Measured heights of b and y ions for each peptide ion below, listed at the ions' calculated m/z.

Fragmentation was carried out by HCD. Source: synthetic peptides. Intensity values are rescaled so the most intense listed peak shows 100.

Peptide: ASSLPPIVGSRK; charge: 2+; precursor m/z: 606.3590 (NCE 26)
Masse 147.11 Int. 1 y1
Masse 159.08 Int. 2 b2
Masse 246.11 Int. 7 b3
Masse 359.19 Int. 6 b4
Masse 378.74 Int. 2 y7(2+)
Masse 427.27 Int. 100 y8(2+)
Masse 447.27 Int. 4 y4
Masse 456.25 Int. 2 b5
Masse 483.81 Int. 5 y9(2+)
Masse 527.32 Int. 4 y10(2+)
Masse 546.34 Int. 3 y5
Masse 570.84 Int. 3 y11(2+)
Masse 756.47 Int. 15 y7
Masse 853.53 Int. 81 y8
Masse 966.61 Int. 1 y9
Masse 1053.64 Int. 2 y10

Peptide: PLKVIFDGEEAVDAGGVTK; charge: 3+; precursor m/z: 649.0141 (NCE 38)
Masse 147.11 Int. 22 y1
Masse 211.14 Int. 21 b2
Masse 248.16 Int. 60 y2
Masse 339.24 Int. 28 b3
Masse 347.23 Int. 7 y3
Masse 404.25 Int. 18 y4
Masse 407.25 Int. 3 b7(2+)
Masse 438.31 Int. 32 b4
Masse 461.27 Int. 32 y5
Masse 500.28 Int. 6 b9(2+)
Masse 532.31 Int. 69 y6
Masse 551.39 Int. 18 b5
Masse 564.80 Int. 5 b10(2+)
Masse 647.34 Int. 100 y7
Masse 698.46 Int. 7 b6
Masse 746.40 Int. 47 y8
Masse 813.49 Int. 3 b7
Masse 817.44 Int. 29 y9
Masse 870.51 Int. 2 b8
Masse 946.48 Int. 13 y10
Masse 999.55 Int. 11 b9
Masse 1128.59 Int. 3 b10
Masse 1199.63 Int. 3 b11

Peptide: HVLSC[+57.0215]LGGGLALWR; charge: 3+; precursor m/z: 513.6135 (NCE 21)
Masse 175.12 Int. 4 y1
Masse 237.13 Int. 2 b2
Masse 273.16 Int. 4 y4(2+)
Masse 299.14 Int. 9 b5(2+)
Masse 329.71 Int. 9 y5(2+)
Masse 350.22 Int. 3 b3
Masse 355.69 Int. 19 b6(2+)
Masse 358.22 Int. 5 y6(2+)
Masse 361.20 Int. 20 y2
Masse 384.20 Int. 22 b7(2+)
Masse 386.73 Int. 6 y7(2+)
Masse 412.71 Int. 16 b8(2+)
Masse 415.24 Int. 10 y8(2+)
Masse 437.25 Int. 2 b4
Masse 441.22 Int. 32 b9(2+)
Masse 471.78 Int. 5 y9(2+)
Masse 474.28 Int. 40 y3
Masse 497.76 Int. 20 b10(2+)
Masse 533.28 Int. 13 b11(2+)
Masse 545.32 Int. 100 y4
Masse 589.82 Int. 2 b12(2+)
Masse 597.28 Int. 54 b5
Masse 658.40 Int. 13 y5
Masse 710.37 Int. 21 b6
Masse 715.42 Int. 17 y6
Masse 767.39 Int. 13 b7
Masse 772.45 Int. 31 y7
Masse 824.41 Int. 6 b8
Masse 829.47 Int. 56 y8
Masse 881.43 Int. 49 b9
Masse 942.55 Int. 2 y9
Masse 994.51 Int. 4 b10
Masse 1065.55 Int. 4 b11

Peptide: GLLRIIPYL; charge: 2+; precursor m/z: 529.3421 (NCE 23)
Masse 132.10 Int. 21 y1
Masse 295.17 Int. 4 y2
Masse 333.74 Int. 4 b6(2+)
Masse 382.26 Int. 42 b7(2+)
Masse 392.22 Int. 66 y3
Masse 440.30 Int. 1 b4
Masse 463.79 Int. 9 b8(2+)
Masse 505.30 Int. 2 y4
Masse 553.38 Int. 3 b5
Masse 666.47 Int. 100 b6
Masse 774.49 Int. 1 y6
Masse 887.57 Int. 3 y7
Masse 926.58 Int. 39 b8

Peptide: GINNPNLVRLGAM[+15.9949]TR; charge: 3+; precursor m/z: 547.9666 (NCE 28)
Masse 171.11 Int. 13 b2
Masse 175.12 Int. 1 y1
Masse 285.16 Int. 7 b3
Masse 399.20 Int. 4 b4
Masse 410.73 Int. 8 y7(2+)
Masse 460.26 Int. 14 y8(2+)
Masse 516.80 Int. 5 y9(2+)
Masse 551.26 Int. 2 y5
Masse 573.82 Int. 7 y10(2+)
Masse 622.35 Int. 100 y11(2+)
Masse 664.34 Int. 1 y6
Masse 679.37 Int. 30 y12(2+)
Masse 736.39 Int. 78 y13(2+)

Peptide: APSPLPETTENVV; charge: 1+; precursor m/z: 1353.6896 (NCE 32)
Masse 169.10 Int. 14 b2
Masse 256.13 Int. 26 b3
Masse 353.18 Int. 35 b4
Masse 466.27 Int. 54 b5
Masse 563.32 Int. 5 b6
Masse 662.34 Int. 9 y6
Masse 692.36 Int. 35 b7
Masse 793.41 Int. 13 b8
Masse 888.43 Int. 100 y8
Masse 894.46 Int. 8 b9
Masse 1001.51 Int. 6 y9
Masse 1023.50 Int. 15 b10
Masse 1098.57 Int. 22 y10
Masse 1137.54 Int. 20 b11
Masse 1185.60 Int. 7 y11
Masse 1236.61 Int. 9 b12
Masse 1282.65 Int. 5 y12

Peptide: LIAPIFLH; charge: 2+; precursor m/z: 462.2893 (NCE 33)
Masse 156.08 Int. 95 y1
Masse 227.18 Int. 100 b2
Masse 269.16 Int. 54 y2
Masse 298.21 Int. 10 b3
Masse 313.69 Int. 62 y5(2+)
Masse 349.21 Int. 4 y6(2+)
Masse 395.27 Int. 4 b4
Masse 416.23 Int. 59 y3
Masse 529.31 Int. 24 y4
Masse 626.37 Int. 65 y5
Masse 697.40 Int. 64 y6
Masse 810.49 Int. 6 y7